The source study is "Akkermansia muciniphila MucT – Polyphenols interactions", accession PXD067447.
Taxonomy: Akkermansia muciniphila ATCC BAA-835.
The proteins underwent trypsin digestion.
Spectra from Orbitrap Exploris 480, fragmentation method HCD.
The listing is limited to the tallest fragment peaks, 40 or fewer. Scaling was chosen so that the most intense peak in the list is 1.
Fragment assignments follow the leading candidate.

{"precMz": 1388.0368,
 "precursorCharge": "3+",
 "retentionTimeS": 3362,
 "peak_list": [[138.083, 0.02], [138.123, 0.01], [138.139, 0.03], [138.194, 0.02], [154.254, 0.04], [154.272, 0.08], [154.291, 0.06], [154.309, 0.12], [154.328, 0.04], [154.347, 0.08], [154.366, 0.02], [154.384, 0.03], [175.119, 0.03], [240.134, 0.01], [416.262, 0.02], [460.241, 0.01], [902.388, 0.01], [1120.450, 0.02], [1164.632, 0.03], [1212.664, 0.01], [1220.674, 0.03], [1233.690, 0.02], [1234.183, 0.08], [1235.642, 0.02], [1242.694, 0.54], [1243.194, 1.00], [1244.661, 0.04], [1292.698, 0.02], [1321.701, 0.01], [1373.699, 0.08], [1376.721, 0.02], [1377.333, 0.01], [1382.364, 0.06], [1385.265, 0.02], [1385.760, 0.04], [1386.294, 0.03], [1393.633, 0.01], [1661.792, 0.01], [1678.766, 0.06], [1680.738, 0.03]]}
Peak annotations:
y1 175.119
y3 416.262
b5 460.241
y23-H2O++ 1233.690
y23-NH3++ 1234.183
y23++ 1242.694
y23++ isotope 1243.194
y12 1376.721
parent-NH3+++ 1382.364
y26++ 1385.265
y26++ isotope 1385.760
b14 1393.633
b17 1678.766
Ranked matches: {"TTSGLVSMSNGQTEGLDPATANLATVIRTAMTRLASEIQR": "60%", "none of these": "40%"}